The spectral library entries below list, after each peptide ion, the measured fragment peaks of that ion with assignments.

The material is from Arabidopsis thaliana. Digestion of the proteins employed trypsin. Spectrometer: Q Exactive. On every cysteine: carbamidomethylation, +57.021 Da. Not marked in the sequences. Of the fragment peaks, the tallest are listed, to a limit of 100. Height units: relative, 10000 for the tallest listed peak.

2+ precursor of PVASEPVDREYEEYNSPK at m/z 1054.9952
608.310: 696 "y5"
751.844: 493
795.393: 611 "b8"
813.377: 1312 "y13++"
889.895: 660 "b15++"
933.416: 897 "b16++"
948.438: 594
956.937: 1370 "y16++"
1029.464: 664 "y8"
1037.480: 1621
1045.989: 9019 "prec-H2O++"
1314.594: 2384 "y10"
1372.645: 1578 "b12"
1501.688: 5171 "b13"
1625.744: 4651 "y13"
1664.749: 2583 "b14"
1778.790: 6587 "b15"
1837.836: 3779 "a16"
1847.807: 2290 "b16-H2O"
1865.839: 10000 "b16"
Conf.: firm, 99%